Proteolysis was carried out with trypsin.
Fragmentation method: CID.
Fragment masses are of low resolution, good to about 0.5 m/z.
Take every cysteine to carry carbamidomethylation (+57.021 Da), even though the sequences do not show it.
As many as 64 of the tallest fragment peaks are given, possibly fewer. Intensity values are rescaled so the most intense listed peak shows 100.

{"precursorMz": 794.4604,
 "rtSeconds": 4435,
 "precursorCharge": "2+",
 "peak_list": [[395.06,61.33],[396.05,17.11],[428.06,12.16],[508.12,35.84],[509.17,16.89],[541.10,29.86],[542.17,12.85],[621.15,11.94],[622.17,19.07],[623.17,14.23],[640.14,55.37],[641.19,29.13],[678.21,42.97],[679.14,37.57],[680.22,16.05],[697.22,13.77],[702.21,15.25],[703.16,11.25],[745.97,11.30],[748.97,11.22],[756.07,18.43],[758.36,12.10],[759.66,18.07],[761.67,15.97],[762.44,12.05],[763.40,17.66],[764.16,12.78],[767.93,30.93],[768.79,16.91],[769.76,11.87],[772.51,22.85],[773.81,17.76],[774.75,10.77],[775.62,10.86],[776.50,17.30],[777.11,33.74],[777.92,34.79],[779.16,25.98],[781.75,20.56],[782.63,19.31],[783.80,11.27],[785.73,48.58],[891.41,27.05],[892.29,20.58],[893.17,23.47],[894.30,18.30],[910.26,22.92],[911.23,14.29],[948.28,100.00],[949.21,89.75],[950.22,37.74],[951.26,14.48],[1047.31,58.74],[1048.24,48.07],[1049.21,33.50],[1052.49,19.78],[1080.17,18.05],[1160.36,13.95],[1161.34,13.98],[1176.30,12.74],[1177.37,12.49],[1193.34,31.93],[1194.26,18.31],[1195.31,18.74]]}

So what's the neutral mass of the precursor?
M = (m/z − 1.00728) × 2 = 1586.906 Da.

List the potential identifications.
LADQLVGNVGLIFTK
Confidence: 99%
Not ruled out: none in contention

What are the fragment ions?
y9 at 948.28, y3 at 395.06, y10 at 1047.31, b6 at 640.14, y10 M+1 at 1048.24, y6 at 678.21, y4 at 508.12, y7 at 777.11, b12 at 1193.34, b5 at 541.10, b6 M+1 at 641.19, y8 at 891.41, b9 at 910.26, b6-18 at 622.17, b12 M+1 at 1194.26, y3 M+1 at 396.05, y13^2 at 702.21, b9 M+1 at 911.23, y11 at 1160.36, b7 at 697.22, b5 M+1 at 542.17, b4 at 428.06, y5 at 621.15

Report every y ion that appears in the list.
y3, y4, y5, y6, y7, y8, y9, y10, y11 and y13.